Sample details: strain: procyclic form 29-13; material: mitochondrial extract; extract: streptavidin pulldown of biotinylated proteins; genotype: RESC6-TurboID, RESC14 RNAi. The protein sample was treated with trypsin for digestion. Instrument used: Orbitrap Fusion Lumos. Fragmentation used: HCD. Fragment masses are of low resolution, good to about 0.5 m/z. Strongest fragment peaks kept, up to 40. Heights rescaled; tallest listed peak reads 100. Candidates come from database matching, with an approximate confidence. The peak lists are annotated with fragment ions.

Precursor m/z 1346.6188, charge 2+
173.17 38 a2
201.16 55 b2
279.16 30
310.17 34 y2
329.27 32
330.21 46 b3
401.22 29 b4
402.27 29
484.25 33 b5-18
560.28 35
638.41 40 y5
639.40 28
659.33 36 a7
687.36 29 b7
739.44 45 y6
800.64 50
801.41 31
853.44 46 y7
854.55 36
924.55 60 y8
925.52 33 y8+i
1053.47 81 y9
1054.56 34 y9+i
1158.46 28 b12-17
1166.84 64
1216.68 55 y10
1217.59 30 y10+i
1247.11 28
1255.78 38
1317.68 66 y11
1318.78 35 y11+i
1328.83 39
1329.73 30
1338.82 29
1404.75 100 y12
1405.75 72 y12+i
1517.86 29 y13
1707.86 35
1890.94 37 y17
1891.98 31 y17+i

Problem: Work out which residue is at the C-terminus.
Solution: Residue: lysine (K).

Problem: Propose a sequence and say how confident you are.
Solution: SLEATNADGSNDLSTYEANTSQLYK (almost certain, 99%)